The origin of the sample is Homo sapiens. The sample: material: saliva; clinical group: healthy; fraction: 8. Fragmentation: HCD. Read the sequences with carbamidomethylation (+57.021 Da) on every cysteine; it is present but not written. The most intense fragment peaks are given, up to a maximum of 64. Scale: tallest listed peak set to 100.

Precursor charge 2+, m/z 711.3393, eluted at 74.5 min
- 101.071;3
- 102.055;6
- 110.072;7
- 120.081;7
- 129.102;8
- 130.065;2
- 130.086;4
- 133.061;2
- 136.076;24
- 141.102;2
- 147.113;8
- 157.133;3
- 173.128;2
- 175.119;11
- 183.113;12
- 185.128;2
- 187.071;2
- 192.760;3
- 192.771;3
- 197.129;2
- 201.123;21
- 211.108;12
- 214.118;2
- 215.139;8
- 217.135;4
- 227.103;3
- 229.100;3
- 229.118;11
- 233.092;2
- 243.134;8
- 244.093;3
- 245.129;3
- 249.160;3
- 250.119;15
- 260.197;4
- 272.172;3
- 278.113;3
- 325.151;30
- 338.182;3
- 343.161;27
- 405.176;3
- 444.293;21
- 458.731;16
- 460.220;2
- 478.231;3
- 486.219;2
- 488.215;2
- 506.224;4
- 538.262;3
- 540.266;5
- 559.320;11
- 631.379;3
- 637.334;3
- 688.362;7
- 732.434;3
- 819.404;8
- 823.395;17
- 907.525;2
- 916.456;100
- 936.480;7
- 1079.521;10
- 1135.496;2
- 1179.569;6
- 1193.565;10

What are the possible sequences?
EVNYPMEN[Deamidated]GIVR, confident, 99%

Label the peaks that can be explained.
a1 (102.055), imm(Y) (136.076), y1 (175.119), a2 (201.123), b2-H2O (211.108), int. VN (214.118), int. PM (229.100), b2 (229.118), int. NY-CO (250.119), int. NY (278.113), b3-H2O (325.151), b3 (343.161), y4 (444.293), y8^2+ (458.731), a4 (478.231), b4-H2O (488.215), b4 (506.224), y9^2+ (540.266), y5 (559.320), y6 (688.362), y7 (819.404), y8 (916.456), y9 (1079.521), y10 (1193.565)

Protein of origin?
Actin-related protein 2 (ACTR2, P61160), residues 69 to 80.

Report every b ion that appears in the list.
b2, b3 and b4.